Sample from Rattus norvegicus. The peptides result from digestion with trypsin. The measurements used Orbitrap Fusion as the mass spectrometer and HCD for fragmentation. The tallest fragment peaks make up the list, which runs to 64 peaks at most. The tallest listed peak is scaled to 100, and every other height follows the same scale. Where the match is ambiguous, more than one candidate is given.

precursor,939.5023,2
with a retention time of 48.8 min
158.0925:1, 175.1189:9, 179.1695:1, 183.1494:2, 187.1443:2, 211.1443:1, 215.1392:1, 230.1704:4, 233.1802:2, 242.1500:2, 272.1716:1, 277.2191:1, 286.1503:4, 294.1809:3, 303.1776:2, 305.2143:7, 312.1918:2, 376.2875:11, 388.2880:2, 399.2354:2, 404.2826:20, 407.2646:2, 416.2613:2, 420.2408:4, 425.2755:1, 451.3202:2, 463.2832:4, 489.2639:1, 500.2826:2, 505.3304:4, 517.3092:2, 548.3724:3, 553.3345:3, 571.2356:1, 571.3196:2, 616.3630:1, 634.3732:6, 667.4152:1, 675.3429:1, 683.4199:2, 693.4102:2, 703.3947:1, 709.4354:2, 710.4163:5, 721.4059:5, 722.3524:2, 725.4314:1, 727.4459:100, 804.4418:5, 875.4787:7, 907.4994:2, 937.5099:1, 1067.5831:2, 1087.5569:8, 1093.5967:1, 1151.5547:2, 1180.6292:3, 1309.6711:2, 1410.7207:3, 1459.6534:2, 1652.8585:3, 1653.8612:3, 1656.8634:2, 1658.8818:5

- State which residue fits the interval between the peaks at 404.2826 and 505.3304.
  They sit 101.0478 apart, and that matches threonine (T) (residue mass 101.0477).

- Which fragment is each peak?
  y1 175.1189, y2 303.1776, y3 416.2613, y4 517.3092, y6 727.4459, b1 404.2826, b2 505.3304, b3 634.3732, b4 721.4059, b8 1151.5547, y1-17 158.0925, y2-17 286.1503, y3-17 399.2354, y4-17 500.2826, y6-18 709.4354, y6-17 710.4163, y10-64 1093.5967, y11-64 1180.6292, y12-64 1309.6711, y13-64 1410.7207, b3-18 616.3630, b4-18 703.3947, b5-64 804.4418, b6-64 875.4787, b8-64 1087.5569, a1 376.2875, a4 693.4102, p-64^2+ 907.4994, int PL-28 183.1494, int LT-28 187.1443, int PL 211.1443, int LT 215.1392, int LQ 242.1500, int PLT-18 294.1809, int PLT 312.1918, int PLTL 425.2755, int PLTLQ 553.3345, whole tag 305.2143

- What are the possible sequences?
  1. [+304.2071]-VTESM[+15.9949]APDPLTLQR (secure, 99%)